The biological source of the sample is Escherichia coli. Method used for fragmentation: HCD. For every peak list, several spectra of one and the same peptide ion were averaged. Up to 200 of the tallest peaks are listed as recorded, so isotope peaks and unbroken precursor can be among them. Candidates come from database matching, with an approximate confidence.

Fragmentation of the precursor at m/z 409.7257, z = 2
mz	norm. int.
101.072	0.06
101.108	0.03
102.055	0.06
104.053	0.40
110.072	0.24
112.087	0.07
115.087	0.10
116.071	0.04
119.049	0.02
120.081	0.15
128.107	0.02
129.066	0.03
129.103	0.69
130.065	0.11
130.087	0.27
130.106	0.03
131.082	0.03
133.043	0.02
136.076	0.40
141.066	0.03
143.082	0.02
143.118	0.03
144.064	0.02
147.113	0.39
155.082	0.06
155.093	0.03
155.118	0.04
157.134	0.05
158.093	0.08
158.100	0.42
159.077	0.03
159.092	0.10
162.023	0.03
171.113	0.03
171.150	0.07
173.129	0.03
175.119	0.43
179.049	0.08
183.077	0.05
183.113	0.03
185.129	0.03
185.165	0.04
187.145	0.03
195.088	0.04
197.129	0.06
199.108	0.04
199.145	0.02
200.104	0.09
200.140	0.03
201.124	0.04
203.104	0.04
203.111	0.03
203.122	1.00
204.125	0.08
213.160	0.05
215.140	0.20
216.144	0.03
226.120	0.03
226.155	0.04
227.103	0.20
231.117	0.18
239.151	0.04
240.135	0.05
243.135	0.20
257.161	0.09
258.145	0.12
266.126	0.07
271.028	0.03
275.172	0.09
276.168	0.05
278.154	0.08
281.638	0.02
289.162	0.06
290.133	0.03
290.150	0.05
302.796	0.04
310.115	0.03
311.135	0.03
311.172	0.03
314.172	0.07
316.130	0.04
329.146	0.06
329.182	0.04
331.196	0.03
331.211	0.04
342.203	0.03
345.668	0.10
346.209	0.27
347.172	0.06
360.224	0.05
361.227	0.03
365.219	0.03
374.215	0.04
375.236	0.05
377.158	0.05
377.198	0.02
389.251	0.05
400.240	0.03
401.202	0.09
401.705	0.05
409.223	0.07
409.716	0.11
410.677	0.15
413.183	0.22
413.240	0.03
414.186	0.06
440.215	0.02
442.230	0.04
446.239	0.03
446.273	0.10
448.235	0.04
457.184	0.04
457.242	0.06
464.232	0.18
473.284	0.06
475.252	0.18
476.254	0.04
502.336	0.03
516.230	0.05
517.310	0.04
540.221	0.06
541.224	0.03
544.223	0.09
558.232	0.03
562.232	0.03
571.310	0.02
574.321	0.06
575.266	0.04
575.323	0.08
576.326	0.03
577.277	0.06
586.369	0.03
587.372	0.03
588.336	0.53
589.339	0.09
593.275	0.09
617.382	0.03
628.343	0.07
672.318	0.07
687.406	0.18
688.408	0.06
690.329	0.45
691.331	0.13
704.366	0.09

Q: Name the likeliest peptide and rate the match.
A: MVLEAQK (firm, 99%)

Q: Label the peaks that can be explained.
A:
- a2, 203.122
- y1-18, 129.103
- y5, 588.336
- imm M, 104.053
- y1, 147.113
- y1-17, 130.087
- y3, 346.209
- y6, 687.406
- b2, 231.117
- y4, 475.252
- y2-17, 258.145
- y2, 275.172
- y2-18, 257.161
- y5 13C, 589.339
- a2 13C, 204.125
- int(LEA), 314.172
- imm E, 102.055
- int(EAQ), 329.146
- y4-18, 457.242
- imm Q, 101.072
- y6 13C, 688.408
- y4 13C, 476.254
- int(LEAQ), 442.230
- y3-17, 329.182
- int(VLE), 342.203
- int(VLEA), 413.240
- int(EAQ-18), 311.135
- y1-18 13C, 130.106
- imm K, 101.108
- y5-17, 571.310

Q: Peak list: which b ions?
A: b2.